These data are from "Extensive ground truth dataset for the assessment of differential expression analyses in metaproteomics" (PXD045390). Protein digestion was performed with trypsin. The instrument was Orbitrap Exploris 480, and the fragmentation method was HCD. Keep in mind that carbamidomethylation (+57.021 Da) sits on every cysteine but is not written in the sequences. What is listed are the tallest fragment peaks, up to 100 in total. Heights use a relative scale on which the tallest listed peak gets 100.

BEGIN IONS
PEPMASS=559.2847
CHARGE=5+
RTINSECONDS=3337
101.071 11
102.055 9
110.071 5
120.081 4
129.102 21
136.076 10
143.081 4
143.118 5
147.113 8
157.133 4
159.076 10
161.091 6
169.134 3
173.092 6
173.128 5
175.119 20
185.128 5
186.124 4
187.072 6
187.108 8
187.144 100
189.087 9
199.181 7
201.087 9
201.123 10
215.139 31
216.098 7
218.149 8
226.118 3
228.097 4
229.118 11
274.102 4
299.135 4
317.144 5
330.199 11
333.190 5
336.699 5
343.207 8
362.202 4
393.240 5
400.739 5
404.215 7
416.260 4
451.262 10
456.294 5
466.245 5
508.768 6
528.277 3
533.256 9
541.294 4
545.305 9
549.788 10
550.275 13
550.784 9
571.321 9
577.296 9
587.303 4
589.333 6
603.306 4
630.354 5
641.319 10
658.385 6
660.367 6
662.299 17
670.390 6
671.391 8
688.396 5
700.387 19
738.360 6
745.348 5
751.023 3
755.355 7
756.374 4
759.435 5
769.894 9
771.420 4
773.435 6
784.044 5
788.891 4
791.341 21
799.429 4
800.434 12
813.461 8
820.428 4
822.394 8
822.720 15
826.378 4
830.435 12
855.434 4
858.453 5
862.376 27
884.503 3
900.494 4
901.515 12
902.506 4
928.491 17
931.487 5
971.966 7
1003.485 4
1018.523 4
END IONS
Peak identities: 101.07 (immonium Q); 110.07 (immonium H); 175.12 (y1); 187.14 (a2); 215.14 (b2); 330.20 (y5 2+); 508.77 (y8 2+); 577.30 (y9 2+); 641.32 (y10 2+); 751.02 (y20 3+); 756.37 (b15 2+); 769.89 (y13 2+); 784.04 (y21 3+); 820.43 (y14 2+); 822.39 (y22 3+); 855.43 (y15-NH3 2+); 971.97 (y17 2+)
Candidate: TLIDVNGHTDSTGSLQHNQDLSQRR
Probability correct: 0.90
Other possibilities: none
Precursor error: +9.8 ppm
Matched intensity: 29%
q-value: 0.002
Observed mass: 2791.387 Da
Looks chimeric with: VTKEELLAEEEGEAK, charge 3, m/z 558.95; its peaks: 147.11 (y1); 201.12 (b2); 218.15 (y2); 404.22 (y4); 533.26 (y5); 587.30 (b5); 662.30 (y6); 700.39 (b6); 791.34 (y7); 862.38 (y8); 884.50 (b8)